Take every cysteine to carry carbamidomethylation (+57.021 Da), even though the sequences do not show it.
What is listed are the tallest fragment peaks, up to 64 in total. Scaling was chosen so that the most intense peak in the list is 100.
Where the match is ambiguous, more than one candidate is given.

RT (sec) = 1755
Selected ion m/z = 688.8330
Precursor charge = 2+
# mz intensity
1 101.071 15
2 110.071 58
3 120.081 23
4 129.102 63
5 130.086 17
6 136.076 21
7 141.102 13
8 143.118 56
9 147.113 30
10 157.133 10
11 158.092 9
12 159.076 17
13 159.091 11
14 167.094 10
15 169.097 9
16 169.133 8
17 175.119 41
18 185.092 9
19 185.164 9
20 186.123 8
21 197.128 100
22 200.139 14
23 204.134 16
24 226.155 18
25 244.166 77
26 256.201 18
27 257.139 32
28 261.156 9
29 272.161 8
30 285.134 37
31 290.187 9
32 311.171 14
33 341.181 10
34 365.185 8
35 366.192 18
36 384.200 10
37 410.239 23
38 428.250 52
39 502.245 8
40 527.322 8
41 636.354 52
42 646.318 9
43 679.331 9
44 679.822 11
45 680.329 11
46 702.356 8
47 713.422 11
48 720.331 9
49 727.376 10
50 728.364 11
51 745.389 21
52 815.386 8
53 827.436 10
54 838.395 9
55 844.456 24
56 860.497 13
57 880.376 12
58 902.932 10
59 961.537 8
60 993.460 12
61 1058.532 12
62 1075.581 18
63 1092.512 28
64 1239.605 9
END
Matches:
1) HFVIFCAHSMK (prob. 99%)
PTMs: only the fixed ones
Chemical formula: C63H93N17O14S2
Theoretical neutral mass: 1375.6529 Da
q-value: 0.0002
What each peak is: [(129.102, "y1-H2O"), (110.071, "H immonium"), (285.134, "b2"), (257.139, "a2"), (147.113, "y1"), (1092.512, "y9"), (120.081, "F immonium"), (366.192, "b3-H2O"), (130.086, "y1-NH3"), (880.376, "y7"), (993.460, "y8"), (680.329, "parent-NH3^2+"), (679.822, "parent-H2O^2+"), (384.200, "b3"), (1239.605, "y10"), (365.185, "y3"), (502.245, "y4")]

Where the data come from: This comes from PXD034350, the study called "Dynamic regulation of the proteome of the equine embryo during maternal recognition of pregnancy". Organism: Equus caballus. The study examines how the proteome and transcriptome of the equine embryo change during maternal recognition of pregnancy. Embryos were collected by uterine flushing from mares on days 10 to 13 after ovulation, and proteins were compared mainly between small (≤5 mm) and large (≥7 mm) embryos. Sample details: material: embryo (conceptus). The peptides come from proteins digested with trypsin. Spectra were acquired by HCD fragmentation; the instrument was Q Exactive HF.